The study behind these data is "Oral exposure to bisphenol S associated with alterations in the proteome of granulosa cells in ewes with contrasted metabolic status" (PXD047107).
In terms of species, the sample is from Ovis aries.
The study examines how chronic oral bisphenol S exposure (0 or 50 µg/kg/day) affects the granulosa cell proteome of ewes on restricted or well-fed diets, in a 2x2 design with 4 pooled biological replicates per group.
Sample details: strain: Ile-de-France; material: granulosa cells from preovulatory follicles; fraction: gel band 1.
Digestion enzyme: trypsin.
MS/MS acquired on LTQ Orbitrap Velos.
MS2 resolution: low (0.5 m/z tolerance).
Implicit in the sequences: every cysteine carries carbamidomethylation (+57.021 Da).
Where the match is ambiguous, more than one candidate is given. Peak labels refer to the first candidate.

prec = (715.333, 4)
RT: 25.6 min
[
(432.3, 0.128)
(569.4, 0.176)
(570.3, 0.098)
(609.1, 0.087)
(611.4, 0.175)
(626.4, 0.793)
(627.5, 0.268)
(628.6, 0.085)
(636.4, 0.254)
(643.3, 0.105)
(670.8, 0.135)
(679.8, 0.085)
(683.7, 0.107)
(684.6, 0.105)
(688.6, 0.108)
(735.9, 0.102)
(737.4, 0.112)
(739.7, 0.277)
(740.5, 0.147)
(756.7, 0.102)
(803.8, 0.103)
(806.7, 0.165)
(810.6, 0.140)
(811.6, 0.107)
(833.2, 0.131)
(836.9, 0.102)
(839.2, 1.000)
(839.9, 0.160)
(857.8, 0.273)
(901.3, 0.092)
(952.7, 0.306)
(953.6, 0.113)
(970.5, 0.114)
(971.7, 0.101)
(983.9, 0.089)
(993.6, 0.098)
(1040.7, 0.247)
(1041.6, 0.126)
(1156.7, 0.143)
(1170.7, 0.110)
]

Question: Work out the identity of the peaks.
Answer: y(3) = 432.3 | y(4) = 569.4 | y(5) = 626.4 | y(5) M+1 = 627.5 | b(6)-H2O = 636.4 | y(12)^2+ = 756.7 | y(7) = 810.6 | y(21)^3+ = 839.2 | y(14)^2+ = 901.3 | y(8) = 970.5 | y(9) = 1156.7

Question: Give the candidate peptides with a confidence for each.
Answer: {"ESKPPDTSTDECKVKWCAIGHQER": 0.99}

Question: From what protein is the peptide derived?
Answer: Signal recognition particle receptor subunit beta (JEQ12_001804, A0A836AQP3), residues 1029 to 1052; the same sequence is also encoded elsewhere (other genes: 1).